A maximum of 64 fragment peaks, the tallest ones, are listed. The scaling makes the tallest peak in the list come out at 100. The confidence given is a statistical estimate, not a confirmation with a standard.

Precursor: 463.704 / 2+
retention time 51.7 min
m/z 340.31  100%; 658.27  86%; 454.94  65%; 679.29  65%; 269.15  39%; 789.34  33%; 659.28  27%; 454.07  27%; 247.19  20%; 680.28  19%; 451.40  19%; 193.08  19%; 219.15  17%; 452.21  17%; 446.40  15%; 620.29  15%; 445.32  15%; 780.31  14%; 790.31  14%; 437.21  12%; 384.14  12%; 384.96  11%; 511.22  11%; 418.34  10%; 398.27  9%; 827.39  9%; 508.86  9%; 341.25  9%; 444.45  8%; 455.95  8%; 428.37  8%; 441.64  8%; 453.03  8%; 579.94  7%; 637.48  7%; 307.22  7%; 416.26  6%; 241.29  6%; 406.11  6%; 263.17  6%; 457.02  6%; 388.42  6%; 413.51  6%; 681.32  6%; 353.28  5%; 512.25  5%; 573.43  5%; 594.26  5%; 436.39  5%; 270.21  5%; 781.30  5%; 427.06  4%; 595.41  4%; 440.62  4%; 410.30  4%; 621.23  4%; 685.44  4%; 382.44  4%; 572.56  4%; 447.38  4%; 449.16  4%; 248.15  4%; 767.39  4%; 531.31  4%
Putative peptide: HMFGFC[+57.0215]K (near certain, 99%)
PTMs: carbamidomethylation on C6
Bonds covered: 6 of 6
Peak assignments: {"y(2)": 307.22, "y(3)": 454.07, "y(4)": 511.22, "y(5)": 658.27, "y(6)": 789.34, "b(2)": 269.15, "b(3)": 416.26, "b(5)": 620.29, "b(6)": 780.31, "y(3)-NH3": 437.21, "precursor-H2O++": 454.94, "b(5) isotope": 621.23, "y(5) isotope": 659.28, "b(6) isotope": 781.30, "y(6) isotope": 790.31}

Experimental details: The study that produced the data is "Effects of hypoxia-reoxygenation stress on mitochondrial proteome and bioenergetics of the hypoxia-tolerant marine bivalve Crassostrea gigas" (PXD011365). Species: Magallana gigas. Sample conditions: material: gill mitochondria; extract: phosphoprotein-enriched mitochondrial proteins. Enzyme: trypsin. Fragmentation type: CID. The fragment scans are low resolution (about ±0.5 m/z).